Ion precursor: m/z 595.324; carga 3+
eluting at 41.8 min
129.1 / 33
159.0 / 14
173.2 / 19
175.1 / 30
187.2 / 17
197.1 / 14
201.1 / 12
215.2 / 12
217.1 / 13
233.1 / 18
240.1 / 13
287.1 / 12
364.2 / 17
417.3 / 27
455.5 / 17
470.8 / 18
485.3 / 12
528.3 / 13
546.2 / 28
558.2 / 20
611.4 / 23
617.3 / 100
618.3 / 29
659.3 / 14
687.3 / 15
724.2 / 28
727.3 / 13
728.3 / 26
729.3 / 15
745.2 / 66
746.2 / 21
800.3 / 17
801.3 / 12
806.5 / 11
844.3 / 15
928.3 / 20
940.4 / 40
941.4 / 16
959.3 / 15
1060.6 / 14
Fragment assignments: 175.1 [y1 +R]; 417.3 [y3 +LE]; 546.2 [y4 +E]; 617.3 [y5 +A]; 745.2 [y6 +Q]; 844.3 [y7 +V]; 959.3 [y8 +D]; 1060.6 [y9 +T]; 159.0 [b2 +TG]; 287.1 [b3 +Q]; 611.4 [b6 +KPV]; 940.4 [b9 +LTD]; 470.8 [b9^2+]; 528.3 [y4-18]; 727.3 [y6-18]; 728.3 [y6-17]; 618.3 [y5 13C]; 729.3 [y6-17 13C]; 746.2 [y6 13C]; 941.4 [b9 13C]
Peptide matches:
  TGQKPVLTDVQAELER - high, 99%
PTMs: none
Intensity explained: 61%
Cleavages seen: 11 of 15
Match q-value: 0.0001
Measured neutral mass: 1782.950 Da
Order not shown by the fragments: T1-G2, K4-V6, L14-E15

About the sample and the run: The sample under study is from Xenopus laevis. The sample: material: egg extract; extract: biotinylated H3.3 N-terminal tail peptide pull-down, streptavidin beads. The digest was prepared with trypsin. Run on Orbitrap Fusion, fragmented with HCD. Fragment tolerance: 0.5 m/z.